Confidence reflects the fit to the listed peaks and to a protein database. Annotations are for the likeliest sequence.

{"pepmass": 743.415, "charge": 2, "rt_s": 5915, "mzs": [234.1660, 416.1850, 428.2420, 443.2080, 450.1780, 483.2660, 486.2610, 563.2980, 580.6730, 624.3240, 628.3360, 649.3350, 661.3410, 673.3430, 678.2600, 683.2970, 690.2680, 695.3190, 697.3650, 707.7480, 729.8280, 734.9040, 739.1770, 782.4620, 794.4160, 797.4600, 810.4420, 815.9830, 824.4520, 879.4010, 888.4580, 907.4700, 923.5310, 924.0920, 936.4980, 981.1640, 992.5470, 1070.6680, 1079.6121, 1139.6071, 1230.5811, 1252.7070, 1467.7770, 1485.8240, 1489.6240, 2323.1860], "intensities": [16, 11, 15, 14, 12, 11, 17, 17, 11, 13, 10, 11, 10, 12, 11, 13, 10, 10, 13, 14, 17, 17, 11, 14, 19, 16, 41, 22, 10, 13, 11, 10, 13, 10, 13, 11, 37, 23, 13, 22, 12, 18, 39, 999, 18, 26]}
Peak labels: 416.1850: b4 | 563.2980: y5 | 697.3650: b7 | 734.9040: prec-NH3^2 | 810.4420: b8 | 923.5310: b9 | 992.5470: b10-H2O | 1139.6071: b11 | 1252.7070: b12 | 1485.8240: prec
Candidate sequences:
1) SGRDPLAILSEISK 0.90
Calculated mass: 1484.8199 Da; Bonds covered: 6 of 13; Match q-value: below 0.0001; Taxon: Homo sapiens; Stretches of unproven order: S1-D4, P5-A7, S10-E11, S13-K14

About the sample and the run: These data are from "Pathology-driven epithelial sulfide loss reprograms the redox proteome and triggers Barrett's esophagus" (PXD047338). The analysed material came from Homo sapiens. Sample details: material: esophageal biopsy. Enzyme used for proteolysis: trypsin. Instrument used: timsTOF Pro 2.